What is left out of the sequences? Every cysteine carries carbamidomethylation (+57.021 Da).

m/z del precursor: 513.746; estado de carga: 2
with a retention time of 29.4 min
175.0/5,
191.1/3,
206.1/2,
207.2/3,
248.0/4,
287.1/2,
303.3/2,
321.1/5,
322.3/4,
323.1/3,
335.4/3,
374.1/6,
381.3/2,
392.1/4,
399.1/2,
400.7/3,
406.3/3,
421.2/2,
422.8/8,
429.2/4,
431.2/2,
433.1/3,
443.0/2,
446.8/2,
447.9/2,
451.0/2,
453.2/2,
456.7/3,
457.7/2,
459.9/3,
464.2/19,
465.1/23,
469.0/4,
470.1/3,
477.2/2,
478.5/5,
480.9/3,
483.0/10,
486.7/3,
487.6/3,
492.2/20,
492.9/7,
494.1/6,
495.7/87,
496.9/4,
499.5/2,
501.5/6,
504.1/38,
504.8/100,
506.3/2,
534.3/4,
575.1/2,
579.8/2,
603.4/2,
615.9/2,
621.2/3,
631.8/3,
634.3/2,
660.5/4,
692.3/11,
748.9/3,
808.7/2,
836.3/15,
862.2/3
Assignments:
248.0,y2
406.3,y4
534.3,y5
836.3,y8
191.1,b1
621.2,b5
692.3,b6
465.1,a4
504.8,p-H2O(2+)
First choice: [Carbamyl]-FSSQQASTK [90%]
Modified residues: carbamylation on the N-terminus
Theoretical neutral mass: 1025.4778 Da
Intensity explained: 33%
From protein: PC4 and SFRS1-interacting protein (Psip1, Q99JF8)
Protein positions: 92-100
Protein's organism: Mus musculus
Observed mass: 1025.477 Da

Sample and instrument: Sampled organism(s): Mus musculus. Sample conditions: run type: fraction series; material: testis; extract: phosphopeptides, SCX-IMAC enrichment; fraction: 4. Digestion: trypsin. Setup: LTQ Orbitrap, CID. Fragment masses are of low resolution, good to about 0.5 m/z.